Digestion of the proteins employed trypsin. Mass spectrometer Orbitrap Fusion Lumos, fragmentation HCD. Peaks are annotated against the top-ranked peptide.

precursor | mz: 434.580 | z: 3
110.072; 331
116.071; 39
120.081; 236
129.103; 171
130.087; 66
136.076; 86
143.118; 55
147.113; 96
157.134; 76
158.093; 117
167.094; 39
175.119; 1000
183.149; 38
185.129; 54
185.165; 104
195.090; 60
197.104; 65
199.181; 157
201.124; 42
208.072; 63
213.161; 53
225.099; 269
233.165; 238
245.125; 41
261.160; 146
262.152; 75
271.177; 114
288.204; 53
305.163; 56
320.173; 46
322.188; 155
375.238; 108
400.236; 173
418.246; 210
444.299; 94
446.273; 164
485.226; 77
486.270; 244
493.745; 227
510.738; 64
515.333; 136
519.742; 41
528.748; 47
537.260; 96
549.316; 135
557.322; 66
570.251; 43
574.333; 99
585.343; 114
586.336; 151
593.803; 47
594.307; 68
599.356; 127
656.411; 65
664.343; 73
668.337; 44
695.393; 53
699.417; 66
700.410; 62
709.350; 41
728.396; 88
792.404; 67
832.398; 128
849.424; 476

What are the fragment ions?
175.119: y1, 262.152: y2, 375.238: y3, 446.273: y4, 574.333: y5, 486.270: b4, 599.356: b5, 728.396: b6, 158.093: y1-NH3, 245.125: y2-NH3, 120.081: b2-NH3++

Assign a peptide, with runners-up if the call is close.
VRTEIEQALSR, probability 99%

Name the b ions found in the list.
b4, b5 and b6.

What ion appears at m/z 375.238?
The peak at m/z 375.238 comes from y3, that is, the last 3 residues (LSR), charge 1+.

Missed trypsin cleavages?
The peptide has 1, after R2.

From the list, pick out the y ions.
y1, y2, y3, y4 and y5.